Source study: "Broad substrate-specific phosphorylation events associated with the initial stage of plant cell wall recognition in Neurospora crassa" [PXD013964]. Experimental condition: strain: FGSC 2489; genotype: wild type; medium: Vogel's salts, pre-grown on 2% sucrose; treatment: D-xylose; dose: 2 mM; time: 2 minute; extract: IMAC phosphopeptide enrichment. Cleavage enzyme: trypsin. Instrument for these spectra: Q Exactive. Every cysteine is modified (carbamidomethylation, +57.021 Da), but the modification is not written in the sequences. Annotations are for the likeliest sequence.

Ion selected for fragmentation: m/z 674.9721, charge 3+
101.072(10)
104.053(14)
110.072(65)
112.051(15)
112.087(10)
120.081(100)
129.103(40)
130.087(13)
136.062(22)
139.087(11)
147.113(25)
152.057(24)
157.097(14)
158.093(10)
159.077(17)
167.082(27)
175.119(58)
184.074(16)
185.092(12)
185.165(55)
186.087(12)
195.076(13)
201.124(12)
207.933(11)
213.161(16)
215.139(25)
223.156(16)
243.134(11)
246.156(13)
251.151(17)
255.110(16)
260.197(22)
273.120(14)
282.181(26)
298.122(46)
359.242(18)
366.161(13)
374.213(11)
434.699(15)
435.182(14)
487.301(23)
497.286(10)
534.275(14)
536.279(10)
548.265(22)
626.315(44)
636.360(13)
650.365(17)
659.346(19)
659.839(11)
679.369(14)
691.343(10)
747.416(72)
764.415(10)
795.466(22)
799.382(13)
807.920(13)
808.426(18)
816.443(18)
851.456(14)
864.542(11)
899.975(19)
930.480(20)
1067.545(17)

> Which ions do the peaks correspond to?
175.12 y1; 246.16 y2; 359.24 y3; 487.30 y4; 650.37 y5; 747.42 y6; 374.21 y6++; 213.16 b2; 158.09 y1-NH3; 816.44 y7-H3PO4; 930.48 y8-H3PO4; 1067.55 y9-H3PO4; 534.28 y9-H3PO4++; 659.35 y11-H3PO4++; 282.18 b3-H3PO4; 185.17 a2; 366.16 internal-PMH; 101.07 imm. Q; 104.05 imm. M; 110.07 imm. H; 112.09 imm. R-NH3

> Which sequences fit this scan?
{"VLS(ph)PMHIHNS(ph)PYQLAR": 0.99}

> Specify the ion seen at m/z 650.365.
m/z 650.365: y5, the last 5 residues (YQLAR), charge 1+.